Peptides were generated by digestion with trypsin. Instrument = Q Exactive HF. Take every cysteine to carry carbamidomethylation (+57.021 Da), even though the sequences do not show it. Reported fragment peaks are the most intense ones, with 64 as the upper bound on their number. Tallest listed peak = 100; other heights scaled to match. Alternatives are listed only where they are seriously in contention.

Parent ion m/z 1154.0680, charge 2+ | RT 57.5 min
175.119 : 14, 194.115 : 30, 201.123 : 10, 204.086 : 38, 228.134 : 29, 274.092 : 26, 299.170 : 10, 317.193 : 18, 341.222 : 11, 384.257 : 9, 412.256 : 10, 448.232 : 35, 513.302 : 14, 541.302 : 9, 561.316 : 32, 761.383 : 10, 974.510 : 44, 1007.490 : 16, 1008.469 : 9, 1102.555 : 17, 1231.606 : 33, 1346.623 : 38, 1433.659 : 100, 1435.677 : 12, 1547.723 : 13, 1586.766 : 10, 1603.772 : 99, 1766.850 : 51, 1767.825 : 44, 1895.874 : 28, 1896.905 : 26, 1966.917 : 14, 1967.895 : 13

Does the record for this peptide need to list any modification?
No, there is none to report.

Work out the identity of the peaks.
175.12 [y1], 317.19 [y3], 448.23 [y4], 561.32 [y5], 974.51 [y9], 1102.56 [y10], 1231.61 [y11], 1346.62 [y12], 1433.66 [y13], 1603.77 [y15], 1766.85 [y16], 1895.87 [y17], 1966.92 [y18], 228.13 [b3], 341.22 [b4], 412.26 [b5], 541.30 [b6], 761.38 [b8], 1586.77 [y15-NH3], 513.30 [a6], 201.12 [int(LS)]

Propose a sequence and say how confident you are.
GGILAEYGLSDEQGNEIIMAAR
P(correct): 99%

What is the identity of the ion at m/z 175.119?
m/z 175.119 is due to y1, that is, the last residue (R), charge 1+.

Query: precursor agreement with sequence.
Referenced to the computed m/z of 1154.0679, the error is +0.1 ppm.